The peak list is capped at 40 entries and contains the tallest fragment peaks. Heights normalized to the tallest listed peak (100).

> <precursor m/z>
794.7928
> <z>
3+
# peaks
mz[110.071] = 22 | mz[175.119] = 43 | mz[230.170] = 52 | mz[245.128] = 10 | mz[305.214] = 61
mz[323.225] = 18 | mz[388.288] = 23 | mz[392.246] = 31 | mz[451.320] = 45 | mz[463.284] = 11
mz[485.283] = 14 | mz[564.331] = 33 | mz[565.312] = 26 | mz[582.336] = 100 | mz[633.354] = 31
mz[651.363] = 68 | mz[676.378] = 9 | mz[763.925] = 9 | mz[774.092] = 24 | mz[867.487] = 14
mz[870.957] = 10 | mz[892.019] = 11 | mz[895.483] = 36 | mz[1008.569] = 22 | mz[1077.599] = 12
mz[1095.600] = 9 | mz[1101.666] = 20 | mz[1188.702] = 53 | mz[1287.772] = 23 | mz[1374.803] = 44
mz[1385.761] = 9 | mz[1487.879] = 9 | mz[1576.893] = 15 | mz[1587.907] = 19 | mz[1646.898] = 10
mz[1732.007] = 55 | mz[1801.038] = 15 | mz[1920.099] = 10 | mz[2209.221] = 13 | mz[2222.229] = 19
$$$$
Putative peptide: (+304.21)-SATSPFLSVSSK(+304.21)PPVNR, 0.99
Molecular formula: C94[13C]14H178N24[15N]4O31; Mass error: +0.1 ppm; Cleavages seen: 12 of 16; From protein: PDZ domain-containing protein 2 (Pdzd2, E9Q1M1); Residues: 2302-2318; Species: Mus musculus; Neutral mass: 2381.357 Da; Order not shown by the fragments: P5-F6, S11-K12, P14-N16
Fragment ions: 175.119 [y1]; 485.283 [y4]; 582.336 [y5]; 1101.666 [y7]; 1188.702 [y8]; 1287.772 [y9]; 1374.803 [y10]; 1487.879 [y11]; 1732.007 [y13]; 1920.099 [y15]; 392.246 [b1]; 463.284 [b2]; 564.331 [b3]; 651.363 [b4]; 895.483 [b6]; 1008.569 [b7]; 1095.600 [b8]; 1801.038 [b12]; 565.312 [y5-NH3]; 633.354 [b4-H2O]; 1077.599 [b8-H2O]; 892.019 [b12-H2O++]; 867.487 [a6]; 245.128 [int(PF)]; 305.214 [cleaved tag]

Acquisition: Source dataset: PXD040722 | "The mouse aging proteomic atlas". The analysed material came from Mus musculus. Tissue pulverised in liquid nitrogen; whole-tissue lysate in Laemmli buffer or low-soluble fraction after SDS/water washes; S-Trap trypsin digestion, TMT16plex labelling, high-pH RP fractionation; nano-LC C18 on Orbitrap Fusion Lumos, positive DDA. Experimental condition: strain: C57BL/6J; genotype: wild type; mixed in run: ages 6, 15, 24 and 30 months. The digestion used trypsin. The experiment used Orbitrap Fusion Lumos as its mass spectrometer.